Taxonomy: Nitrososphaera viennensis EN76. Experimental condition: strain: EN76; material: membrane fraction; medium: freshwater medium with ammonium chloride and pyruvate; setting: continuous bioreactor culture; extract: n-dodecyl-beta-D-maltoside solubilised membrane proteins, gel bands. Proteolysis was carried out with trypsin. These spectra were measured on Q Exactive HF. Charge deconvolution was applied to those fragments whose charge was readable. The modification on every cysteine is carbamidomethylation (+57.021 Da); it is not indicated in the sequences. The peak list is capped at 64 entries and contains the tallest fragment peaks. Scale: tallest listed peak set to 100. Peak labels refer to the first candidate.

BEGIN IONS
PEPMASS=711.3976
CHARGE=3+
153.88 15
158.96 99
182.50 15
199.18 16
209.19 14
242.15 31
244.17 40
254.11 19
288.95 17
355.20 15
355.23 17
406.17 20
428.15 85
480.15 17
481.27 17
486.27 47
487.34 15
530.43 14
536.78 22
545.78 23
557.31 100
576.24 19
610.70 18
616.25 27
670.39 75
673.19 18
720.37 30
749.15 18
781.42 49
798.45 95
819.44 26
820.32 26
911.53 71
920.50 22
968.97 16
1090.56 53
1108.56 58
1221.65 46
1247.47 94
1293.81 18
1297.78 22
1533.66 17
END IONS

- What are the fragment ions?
  244.17 (y2 +PK); 670.39 (y6); 798.45 (y7 +Q); 911.53 (y8 +I); 486.27 (b4); 557.31 (b5 +A); 720.37 (b6 +Y); 819.44 (b7 +V); 920.50 (b8 +T); 1108.56 (b10 +ST); 1221.65 (b11 +L); 355.20 (y3-NH3); 781.42 (y7-NH3); 1090.56 (b10-H2O); 545.78 (b10-H2O++); 242.15 (internal-IQ); 355.23 (internal-LIQ)

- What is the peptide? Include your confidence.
  KPLM(ox)AYVTSTLIQLANQPK 0.98

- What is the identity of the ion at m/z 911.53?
  The ion observed at m/z 911.53 is y8. It represents the last 8 residues (IQLANQPK), charge 1+.

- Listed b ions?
  b4, b5, b6, b7, b8, b10 and b11.

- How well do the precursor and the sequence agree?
  theoretical_mz=711.3976; error=-0.1 ppm.

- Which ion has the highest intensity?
  Peak at m/z 557.31, assigned b5: the first 5 residues (KPLMA), charge 1+.